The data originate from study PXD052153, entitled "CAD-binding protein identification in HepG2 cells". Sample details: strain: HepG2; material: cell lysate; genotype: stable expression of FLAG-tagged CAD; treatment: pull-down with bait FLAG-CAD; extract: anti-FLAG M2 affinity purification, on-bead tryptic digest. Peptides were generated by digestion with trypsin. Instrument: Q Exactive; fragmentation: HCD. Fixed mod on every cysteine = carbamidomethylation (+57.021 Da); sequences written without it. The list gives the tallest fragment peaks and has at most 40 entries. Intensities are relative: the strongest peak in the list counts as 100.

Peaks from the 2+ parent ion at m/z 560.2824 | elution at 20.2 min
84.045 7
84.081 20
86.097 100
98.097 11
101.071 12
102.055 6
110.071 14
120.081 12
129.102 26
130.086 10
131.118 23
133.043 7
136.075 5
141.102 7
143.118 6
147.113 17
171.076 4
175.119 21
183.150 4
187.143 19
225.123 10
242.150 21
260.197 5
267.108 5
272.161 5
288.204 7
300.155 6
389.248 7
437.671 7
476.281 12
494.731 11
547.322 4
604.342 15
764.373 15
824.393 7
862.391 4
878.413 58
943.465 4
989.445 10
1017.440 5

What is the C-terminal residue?
R (arginine).

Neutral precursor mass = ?
1118.550 Da = 2 × (m/z − 1.00728).

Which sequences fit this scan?
1. IQNCGASTIR 0.99

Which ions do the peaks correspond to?
84.045 = immonium Q-NH3, 86.097 = immonium L/I, 101.071 = immonium Q, 133.043 = immonium C(cam), 175.119 = y1, 225.123 = b2-NH3, 242.150 = b2, 288.204 = y2, 389.248 = y3, 476.281 = y4, 494.731 = y9-H2O²⁺, 547.322 = y5, 604.342 = y6, 764.373 = y7, 878.413 = y8, 989.445 = y9-NH3

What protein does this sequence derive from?
T-complex protein 1 subunit gamma (CCT3, P49368), residues 452 to 461.

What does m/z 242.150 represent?
The peak at m/z 242.150 is the ion b2, which here means the first 2 residues (IQ), charge 1+.